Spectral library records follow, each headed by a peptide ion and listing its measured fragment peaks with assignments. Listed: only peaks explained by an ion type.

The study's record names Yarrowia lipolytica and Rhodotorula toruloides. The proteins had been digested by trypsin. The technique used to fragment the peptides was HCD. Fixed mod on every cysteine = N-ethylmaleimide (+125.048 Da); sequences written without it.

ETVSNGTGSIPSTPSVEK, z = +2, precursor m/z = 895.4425
213.087 7 b2-H2O
231.096 5 b2
276.154 6 y2
312.152 6 b3-H2O
559.309 31 y5
844.440 100 y8
957.531 5 y9
1044.560 10 y10
1101.576 20 y11
1202.644 9 y12
1259.637 14 y13
1373.677 8 y14
1460.739 8 y15
Confidence: 99%

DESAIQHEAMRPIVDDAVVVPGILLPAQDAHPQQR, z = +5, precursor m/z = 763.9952
155.080 5 internal PG
217.080 2 a2
245.077 2 b2
268.164 10 internal PGI
368.694 2 y6++
381.249 11 internal PGIL
494.334 10 internal PGILL
528.287 9 y4
547.633 35 y15+++
574.283 38 y10++
580.659 4 y16+++
603.278 2 b16+++
620.278 2 internal PAQDAH
630.826 12 y11++
665.349 3 y5
687.365 10 y12++
736.384 4 y6
743.904 5 y13++
772.422 8 y14++
820.945 83 y15++
846.905 4 b15++
870.472 5 y16++
904.414 23 b16++
939.934 63 b17++
979.466 2 y8
980.459 3 b18-H2O++
980.945 2 b18-NH3++
989.469 100 b18++
1039.002 70 b19++
1050.510 2 y9
1088.536 24 b20++
1147.556 41 y10
1222.115 2 b23++
1260.635 4 y11
1373.719 3 y12
Confidence: 99%

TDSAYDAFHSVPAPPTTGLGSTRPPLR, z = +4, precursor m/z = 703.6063
110.070 3 imm. H
120.080 2 imm. F
136.075 3 imm. Y
169.097 2 internal PA
175.118 3 y1
189.086 12 a2
217.080 17 b2
286.101 6 b3-H2O
304.113 3 b3
357.138 5 b4-H2O
375.152 2 b4
451.596 2 y13+++
483.942 65 y14+++
539.219 4 b10-H2O++
539.971 8 y16+++
548.215 3 b10++
577.834 2 y11++
628.357 3 y12++
647.692 4 y19+++
676.883 26 y13++
716.398 2 y14-H2O++
716.900 3 y14-NH3++
725.410 38 y14++
758.734 11 y22+++
760.931 5 y15++
800.443 2 y16-H2O++
809.453 100 y16++
813.088 28 y23+++
836.767 16 y24+++
858.986 8 y17++
865.777 63 y25+++
902.505 16 y18++
904.122 14 y26+++
971.035 8 y19++
1095.432 5 b10
1194.500 8 b11
1362.583 8 b13
Confidence: 99%